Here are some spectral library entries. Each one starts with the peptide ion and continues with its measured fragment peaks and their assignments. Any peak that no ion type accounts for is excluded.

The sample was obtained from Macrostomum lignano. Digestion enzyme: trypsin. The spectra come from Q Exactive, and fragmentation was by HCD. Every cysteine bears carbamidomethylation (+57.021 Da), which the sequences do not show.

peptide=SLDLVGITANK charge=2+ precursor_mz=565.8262
173.129 ... 100 [a2]
316.150 ... 57 [b3]
201.124 ... 46 [b2]
603.347 ... 32 [y6]
433.241 ... 22 [y4]
702.416 ... 21 [y7]
129.102 ... 18 [y1-18]
229.118 ... 13 [internal LD]
332.193 ... 12 [y3]
261.156 ... 11 [y2]
147.113 ... 11 [y1]
930.526 ... 10 [y9]
385.209 ... 5 [internal DLVG]
171.113 ... 5 [internal GI]
173.092 ... 4 [internal TA]
130.086 ... 4 [y1-17]
145.097 ... 4 [internal TA-28]
244.130 ... 3 [y2-17]
272.161 ... 3 [internal GIT]
815.496 ... 3 [y8]
254.150 ... 3 [internal GIT-18]
328.187 ... 3 [internal DLV]
215.139 ... 3 [internal IT]
287.136 ... 3 [internal TAN]
143.118 ... 3 [internal GI-28]
ID confidence: very strong, 99%

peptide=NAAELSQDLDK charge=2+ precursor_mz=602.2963
158.092 ... 100 [a2]
186.087 ... 61 [b2]
129.102 ... 43 [y1-18]
257.124 ... 33 [b3]
147.113 ... 28 [y1]
705.341 ... 27 [y6]
1018.503 ... 22 [y9]
169.061 ... 21 [b2-17]
130.086 ... 20 [y1-17]
818.424 ... 18 [y7]
240.098 ... 17 [b3-17]
331.124 ... 15 [internal SQD]
375.224 ... 15 [y3]
947.466 ... 14 [y8]
490.251 ... 14 [y4]
262.140 ... 8 [y2]
ID confidence: very strong, 99%

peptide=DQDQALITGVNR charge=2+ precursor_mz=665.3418
546.299 ... 100 [y5]
244.092 ... 97 [b2]
659.383 ... 90 [y6]
772.467 ... 80 [y7]
843.503 ... 70 [y8]
1086.589 ... 45 [y10]
445.251 ... 42 [y4]
359.119 ... 34 [b3]
227.066 ... 34 [b2-17]
175.119 ... 30 [y1]
558.215 ... 23 [b5]
315.129 ... 22 [internal DQA]
971.562 ... 21 [y9]
289.161 ... 20 [y2]
226.082 ... 17 [b2-18]
272.135 ... 16 [y2-17]
342.092 ... 15 [b3-17]
101.071 ... 15 [Imm-Q]
954.534 ... 13 [y9-17]
216.098 ... 13 [a2]
487.178 ... 10 [b4]
541.188 ... 9 [b5-17]
470.153 ... 8 [b4-17]
ID confidence: very strong, 99%